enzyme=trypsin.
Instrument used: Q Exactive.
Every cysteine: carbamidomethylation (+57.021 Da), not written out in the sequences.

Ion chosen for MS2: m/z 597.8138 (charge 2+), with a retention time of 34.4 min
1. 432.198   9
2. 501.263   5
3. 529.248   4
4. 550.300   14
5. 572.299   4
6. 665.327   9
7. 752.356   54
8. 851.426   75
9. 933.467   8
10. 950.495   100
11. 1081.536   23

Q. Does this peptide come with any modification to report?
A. None to report.

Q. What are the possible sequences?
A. IMVVSDEVFR (confidence 99%)

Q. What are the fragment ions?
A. 550.300 = y4, 665.327 = y5, 752.356 = y6, 851.426 = y7, 933.467 = y8-NH3, 950.495 = y8, 1081.536 = y9

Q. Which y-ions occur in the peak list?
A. y4, y5, y6, y7, y8 and y9.

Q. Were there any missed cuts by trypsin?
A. No.

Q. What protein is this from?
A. Cystine lyase CORI3 (CORI3, Q9SUR6), residues 207 to 216; number of other genes with the same peptide: 1.